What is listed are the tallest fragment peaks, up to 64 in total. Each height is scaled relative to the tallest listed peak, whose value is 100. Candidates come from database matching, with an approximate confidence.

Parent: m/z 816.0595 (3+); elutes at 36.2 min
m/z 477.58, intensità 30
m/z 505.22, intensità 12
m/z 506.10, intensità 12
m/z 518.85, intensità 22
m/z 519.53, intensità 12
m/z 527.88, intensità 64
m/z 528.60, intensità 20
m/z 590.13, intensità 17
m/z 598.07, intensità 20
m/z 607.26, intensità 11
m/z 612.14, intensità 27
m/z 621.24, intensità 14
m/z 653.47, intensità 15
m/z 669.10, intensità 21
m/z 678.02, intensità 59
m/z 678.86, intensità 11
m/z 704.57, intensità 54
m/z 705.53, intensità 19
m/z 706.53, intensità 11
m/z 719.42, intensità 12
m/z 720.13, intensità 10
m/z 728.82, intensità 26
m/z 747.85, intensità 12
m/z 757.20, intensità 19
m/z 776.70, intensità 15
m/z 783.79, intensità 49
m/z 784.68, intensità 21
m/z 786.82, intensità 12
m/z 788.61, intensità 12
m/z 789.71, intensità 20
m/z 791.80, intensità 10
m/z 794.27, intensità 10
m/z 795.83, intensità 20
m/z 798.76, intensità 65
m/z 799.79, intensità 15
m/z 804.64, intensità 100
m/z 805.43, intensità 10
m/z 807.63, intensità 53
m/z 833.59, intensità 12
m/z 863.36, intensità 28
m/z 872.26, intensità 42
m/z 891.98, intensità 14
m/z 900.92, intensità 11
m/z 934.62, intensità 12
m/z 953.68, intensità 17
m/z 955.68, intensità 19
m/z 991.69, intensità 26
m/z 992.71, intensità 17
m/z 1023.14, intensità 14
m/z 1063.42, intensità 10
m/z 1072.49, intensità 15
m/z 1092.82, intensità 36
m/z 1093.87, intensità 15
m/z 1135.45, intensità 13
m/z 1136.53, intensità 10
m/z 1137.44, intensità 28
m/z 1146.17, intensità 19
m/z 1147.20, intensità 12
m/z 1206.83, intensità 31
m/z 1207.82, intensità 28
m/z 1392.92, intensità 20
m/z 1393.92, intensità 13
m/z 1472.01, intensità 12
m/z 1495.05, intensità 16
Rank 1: [TMTpro]-SSSSYHTWNTGTEGPFVER 98%
Molecular formula: C101[13C]7H157N27[15N]2O36; Monoisotopic mass: 2445.1522 Da; Mass error: +1.8 ppm; Share of listed intensity explained: 53%; From protein: Gem-associated protein 5 (GEMIN5, Q8TEQ6); Position in protein: 1141-1159; Precursor neutral mass: 2445.157 Da
Peak identities: 477.58: b6(2+), 527.88: b7(2+), 621.24: b8(2+), 653.47: b4, 669.10: b9-H2O(2+), 678.02: b9(2+), 704.57: y6, 705.53: y6 iso1, 728.82: b10(2+), 747.85: y13(2+), 757.20: b11(2+), 788.61: a5, 798.76: b12-H2O(2+), 807.63: b12(2+), 833.59: y7, 872.26: b13(2+), 934.62: y8, 953.68: b6, 991.69: y9, 992.71: y9 iso1, 1063.42: b17-H2O(2+), 1072.49: b17(2+), 1092.82: y10, 1093.87: y10 iso1, 1206.83: y11, 1207.82: y11 iso1, 1392.92: y12, 1393.92: y12 iso1

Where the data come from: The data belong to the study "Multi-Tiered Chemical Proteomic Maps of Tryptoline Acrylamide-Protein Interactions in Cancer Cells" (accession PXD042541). This sample is of Homo sapiens origin. Human cancer cells treated with alkynylated stereoprobes; labelled proteins enriched and analysed by multiplexed chemoproteomic LC-MS/MS on Orbitrap Fusion/Eclipse. Sample conditions: strain: Ramos; material: cells. enzyme=trypsin. Precursors were fragmented using CID. Expect fragment mass errors of up to 0.5 m/z.